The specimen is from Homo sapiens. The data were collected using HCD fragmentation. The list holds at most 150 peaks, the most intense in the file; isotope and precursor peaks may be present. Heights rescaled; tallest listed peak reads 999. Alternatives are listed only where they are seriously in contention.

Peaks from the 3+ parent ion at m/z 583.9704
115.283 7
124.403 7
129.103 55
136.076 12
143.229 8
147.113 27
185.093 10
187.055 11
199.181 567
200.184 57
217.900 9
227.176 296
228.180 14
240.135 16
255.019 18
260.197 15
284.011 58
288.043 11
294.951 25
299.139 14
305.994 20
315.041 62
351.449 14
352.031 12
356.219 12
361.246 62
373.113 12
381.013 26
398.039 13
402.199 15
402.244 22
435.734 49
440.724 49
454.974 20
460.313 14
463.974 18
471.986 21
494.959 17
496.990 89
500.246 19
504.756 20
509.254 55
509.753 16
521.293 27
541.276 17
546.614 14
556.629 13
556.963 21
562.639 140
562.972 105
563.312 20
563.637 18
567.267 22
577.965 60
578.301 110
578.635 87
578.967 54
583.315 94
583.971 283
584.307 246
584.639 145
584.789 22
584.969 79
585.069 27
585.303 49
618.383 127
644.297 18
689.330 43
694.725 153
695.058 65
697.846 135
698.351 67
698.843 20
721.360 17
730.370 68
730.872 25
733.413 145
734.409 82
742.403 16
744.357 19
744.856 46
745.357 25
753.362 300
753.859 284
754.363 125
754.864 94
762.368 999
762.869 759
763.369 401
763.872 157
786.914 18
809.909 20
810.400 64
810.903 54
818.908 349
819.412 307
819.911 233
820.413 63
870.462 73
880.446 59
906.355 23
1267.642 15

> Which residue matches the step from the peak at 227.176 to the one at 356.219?
The peaks are 129.043 apart, matching glutamate (E) with residue mass 129.043.

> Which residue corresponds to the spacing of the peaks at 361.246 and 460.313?
The two peaks differ by 99.067; this matches valine (V), residue mass 99.068.

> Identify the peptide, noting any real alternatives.
LLEKEEQM[Oxidation]DGTVTLK (prob. 0.99)

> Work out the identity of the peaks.
129.103 y_1-H2O; 147.113 y_1; 199.181 a_2; 200.184 a_2 iso1; 227.176 b_2; 228.180 b_2 iso1; 260.197 y_2; 356.219 b_3; 361.246 y_3; 435.734 b_7 2+; 440.724 y_8 2+; 460.313 y_4; 500.246 b_8-H2O 2+; 504.756 y_9 2+; 509.254 b_8 2+; 509.753 b_8 2+ iso1; 562.639 precursor-CH4SO 3+; 562.972 precursor-CH4SO 3+ iso1; 577.965 precursor-H2O 3+; 578.301 precursor-NH3 3+; 578.635 precursor-NH3 3+ iso1; 578.967 precursor-NH3 3+ iso2; 583.971 precursor 3+; 584.307 precursor 3+ iso1; 584.639 precursor 3+ iso2; 584.969 precursor 3+ iso3; 618.383 y_6; 689.330 y_12-NH3 2+; 697.846 y_12 2+; 698.351 y_12 2+ iso1; 730.370 y_13-CH4SO 2+; 730.872 y_13-CH4SO 2+ iso1; 733.413 y_7; 742.403 b_6; 753.362 y_13-H2O 2+; 753.859 y_13-H2O 2+ iso1; 754.363 y_13-H2O 2+ iso2; 754.864 y_13-H2O 2+ iso3; 762.368 y_13 2+; 762.869 y_13 2+ iso1; 763.369 y_13 2+ iso2; 763.872 y_13 2+ iso3; 786.914 y_14-CH4SO 2+; 809.909 y_14-H2O 2+; 810.400 y_14-NH3 2+; 810.903 y_14-NH3 2+ iso1; 818.908 y_14 2+; 819.412 y_14 2+ iso1; 819.911 y_14 2+ iso2; 820.413 y_14 2+ iso3; 870.462 b_7; 880.446 y_8

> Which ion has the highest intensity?
m/z: 762.368 | Ion: y_13 2+ | Description: the last 13 residues (EKEEQMDGTVTLK), charge 2+

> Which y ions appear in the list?
y1, y2, y3, y4, y6, y7, y8, y9, y12, y13 and y14.